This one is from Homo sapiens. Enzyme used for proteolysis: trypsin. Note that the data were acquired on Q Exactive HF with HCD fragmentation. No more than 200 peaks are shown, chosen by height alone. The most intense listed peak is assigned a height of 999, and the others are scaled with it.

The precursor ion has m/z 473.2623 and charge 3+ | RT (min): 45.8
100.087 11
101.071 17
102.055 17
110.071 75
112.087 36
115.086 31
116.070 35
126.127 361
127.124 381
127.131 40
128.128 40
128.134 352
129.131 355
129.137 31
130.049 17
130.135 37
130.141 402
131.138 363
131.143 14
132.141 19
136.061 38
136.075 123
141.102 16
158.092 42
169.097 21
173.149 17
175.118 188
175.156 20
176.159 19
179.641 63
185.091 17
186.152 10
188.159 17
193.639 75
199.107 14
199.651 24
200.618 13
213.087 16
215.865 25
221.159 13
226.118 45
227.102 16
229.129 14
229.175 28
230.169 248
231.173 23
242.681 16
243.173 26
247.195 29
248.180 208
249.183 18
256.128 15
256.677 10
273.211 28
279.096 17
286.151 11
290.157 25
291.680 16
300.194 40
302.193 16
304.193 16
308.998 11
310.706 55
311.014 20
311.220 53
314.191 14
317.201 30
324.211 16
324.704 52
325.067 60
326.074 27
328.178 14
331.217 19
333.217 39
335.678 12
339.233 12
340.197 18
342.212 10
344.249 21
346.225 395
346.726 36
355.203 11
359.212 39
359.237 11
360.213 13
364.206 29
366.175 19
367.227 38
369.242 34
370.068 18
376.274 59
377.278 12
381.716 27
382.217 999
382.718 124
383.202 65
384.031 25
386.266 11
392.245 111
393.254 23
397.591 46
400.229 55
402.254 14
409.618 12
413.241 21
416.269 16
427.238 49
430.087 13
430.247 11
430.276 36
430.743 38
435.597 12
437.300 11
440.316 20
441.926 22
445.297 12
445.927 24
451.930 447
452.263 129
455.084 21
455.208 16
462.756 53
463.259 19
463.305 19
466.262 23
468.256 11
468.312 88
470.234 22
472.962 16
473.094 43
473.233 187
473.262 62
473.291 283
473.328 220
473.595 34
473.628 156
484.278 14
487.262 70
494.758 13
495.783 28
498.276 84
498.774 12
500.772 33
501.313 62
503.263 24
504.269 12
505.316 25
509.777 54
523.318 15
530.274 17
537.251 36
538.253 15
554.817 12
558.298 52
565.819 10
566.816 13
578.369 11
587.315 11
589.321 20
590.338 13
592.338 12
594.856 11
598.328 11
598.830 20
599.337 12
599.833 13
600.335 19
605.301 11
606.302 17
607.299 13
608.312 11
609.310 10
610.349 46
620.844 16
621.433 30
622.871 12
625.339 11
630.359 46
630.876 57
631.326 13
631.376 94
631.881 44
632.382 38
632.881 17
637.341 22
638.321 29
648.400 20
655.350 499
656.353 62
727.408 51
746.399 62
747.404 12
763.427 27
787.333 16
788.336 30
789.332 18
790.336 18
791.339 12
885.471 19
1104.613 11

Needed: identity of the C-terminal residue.
Arginine (R).

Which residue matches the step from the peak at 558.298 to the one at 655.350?
The gap is 97.052, which matches proline (P), residue mass 97.053.

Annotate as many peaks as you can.
| m/z | ion |
|---|---|
| 175.12 | y1 |
| 400.23 | y3 |
| 200.62 | y3^2 |
| 487.26 | y4 |
| 558.30 | y5 |
| 655.35 | y6 |
| 328.18 | y6^2 |
| 386.27 | b1 |
| 193.64 | b1^2 |
| 243.17 | b2^2 |
| 648.40 | b3 |
| 324.70 | b3^2 |
| 763.43 | b4 |
| 382.22 | b4^2 |
| 430.74 | b5^2 |
| 466.26 | b6^2 |
| 509.78 | b7^2 |
| 158.09 | y1-NH3 |
| 286.15 | y2-NH3 |
| 383.20 | y3-NH3 |
| 470.23 | y4-NH3 |
| 637.34 | y6-H2O |
| 638.32 | y6-NH3 |
| 468.31 | b2-NH3 |
| 631.38 | b3-NH3 |
| 746.40 | b4-NH3 |
| 500.77 | b7-H2O^2 |
| 473.26 | p^3 |
| 141.10 | int. PA-CO |
| 169.10 | int. PA |
| 185.09 | int. SP |
| 213.09 | int. DP |
| 226.12 | int. PQ |
| 256.13 | int. PAS |
| 279.10 | int. YD |
| 101.07 | immonium Q |
| 112.09 | immonium R-NH3 |
| 136.08 | immonium Y |
| 230.17 | tag ion |
| 126.13 | reporter ion |
| 127.12 | reporter ion |
| 127.13 | reporter ion |
| 128.13 | reporter ion |
| 128.13 | reporter ion |
| 129.13 | reporter ion |
| 129.14 | reporter ion |
| 130.14 | reporter ion |
| 130.14 | reporter ion |
| 131.14 | reporter ion |
| 131.14 | reporter ion |
| 132.14 | reporter ion isotope |
| 231.17 | tag ion isotope |
| 382.72 | b4^2 isotope |
| 473.60 | p^3 isotope |
| 632.38 | b3-NH3 isotope |
| 656.35 | y6 isotope |
| 747.40 | b4-NH3 isotope |

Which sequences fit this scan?
1. [+229.1629]-RVYDPASPQR: 99%

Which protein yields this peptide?
WD repeat-containing protein 74 (WDR74, Q6RFH5), residues 208 to 217.

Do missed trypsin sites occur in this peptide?
The sequence shows 1: after R1.